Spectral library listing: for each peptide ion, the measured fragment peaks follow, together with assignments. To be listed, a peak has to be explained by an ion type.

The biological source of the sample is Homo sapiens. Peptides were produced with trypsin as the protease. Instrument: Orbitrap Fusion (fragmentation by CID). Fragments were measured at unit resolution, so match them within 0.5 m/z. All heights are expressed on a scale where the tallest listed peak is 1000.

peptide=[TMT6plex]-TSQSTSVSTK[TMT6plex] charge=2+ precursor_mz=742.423
733.74 (1000) precursor-H2O²⁺ | 564.39 (502) y3 | 938.60 (341) y7
376.32 (305) y1 | 1153.66 (286) y9 | 663.49 (256) y4
920.51 (250) b7 | 546.37 (248) b3 | 477.32 (208) y2
1007.52 (204) b8 | 821.49 (198) b6 | 902.53 (166) b7-H2O
750.37 (153) y5 | 565.30 (143) y3 iso1 | 331.22 (141) b1
851.58 (134) y6 | 706.37 (126) a5 | 1066.64 (125) y8
633.45 (122) b4 | 418.32 (114) b2 | 664.49 (101) y4 iso1
1154.64 (75) y9 iso1 | 528.24 (69) b3-H2O | 852.54 (68) y6 iso1
Match confidence: 0.99

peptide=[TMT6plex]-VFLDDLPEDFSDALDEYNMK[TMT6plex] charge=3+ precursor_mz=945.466
1230.30 (1000) b19²⁺ | 932.55 (979) b6 | 847.61 (826) b13²⁺
1028.49 (593) y6 | 376.26 (467) y1 | 933.60 (449) b6 iso1
621.37 (399) y3 | 903.88 (321) b14²⁺ or y13²⁺ | 784.39 (291) y4
507.31 (291) y2 | 1026.40 (215) b16²⁺ | 1141.64 (211) y7
913.55 (197) y5 | 710.86 (156) b10²⁺ | 1158.65 (151) b8
1273.70 (138) b9 | 1011.48 (136) y6-NH3 | 1107.87 (132) b17²⁺
896.45 (124) y5-NH3 | 785.38 (99) y4 iso1 | 622.53 (95) y3 iso1
1420.79 (92) b10 | 637.52 (89) b9²⁺ | 1012.57 (82) y6-NH3 iso1
1327.62 (76) y9
Match confidence: 0.99